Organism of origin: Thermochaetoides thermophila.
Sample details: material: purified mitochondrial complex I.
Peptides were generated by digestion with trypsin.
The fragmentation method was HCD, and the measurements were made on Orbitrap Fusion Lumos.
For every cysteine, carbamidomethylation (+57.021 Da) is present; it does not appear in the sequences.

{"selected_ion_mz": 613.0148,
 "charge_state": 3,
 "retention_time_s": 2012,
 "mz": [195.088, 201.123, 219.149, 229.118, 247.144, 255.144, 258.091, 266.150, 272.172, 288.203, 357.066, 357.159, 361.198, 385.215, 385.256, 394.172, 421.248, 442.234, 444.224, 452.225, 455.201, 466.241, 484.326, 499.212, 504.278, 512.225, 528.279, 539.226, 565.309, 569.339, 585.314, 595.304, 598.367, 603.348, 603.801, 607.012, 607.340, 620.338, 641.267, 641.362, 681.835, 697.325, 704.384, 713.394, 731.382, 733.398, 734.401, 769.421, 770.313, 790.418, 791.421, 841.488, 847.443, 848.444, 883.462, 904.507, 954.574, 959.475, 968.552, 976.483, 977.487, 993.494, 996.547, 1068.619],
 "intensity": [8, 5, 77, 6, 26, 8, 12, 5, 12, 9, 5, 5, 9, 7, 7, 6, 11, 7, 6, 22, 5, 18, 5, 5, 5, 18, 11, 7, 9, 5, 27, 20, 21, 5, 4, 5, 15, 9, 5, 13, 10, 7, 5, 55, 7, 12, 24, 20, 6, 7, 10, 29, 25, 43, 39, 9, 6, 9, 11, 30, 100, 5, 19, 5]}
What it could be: {"LREELQNLKDNVIPR": 0.99}
Modifications: none; Monoisotopic mass: 1836.0217 Da; Precursor error: +0.4 ppm; Explained intensity: 33%; Bond coverage: 10 of 14; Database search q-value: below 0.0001; Species: Chaetomium thermophilum; Stretches of unproven order: L1-E4, P14-R15
Annotation:
  255.14 y2-NH3
  272.17 y2
  385.22 b6++
  385.26 y3
  421.25 y7++
  442.23 b7++
  484.33 y4
  528.28 b4
  598.37 y5
  607.01 p-H2O+++
  607.34 p-NH3+++
  620.34 b10++
  641.36 b5
  713.39 y6
  769.42 b6
  841.49 y7
  883.46 b7
  954.57 y8
  968.55 a8
  996.55 b8
  1068.62 y9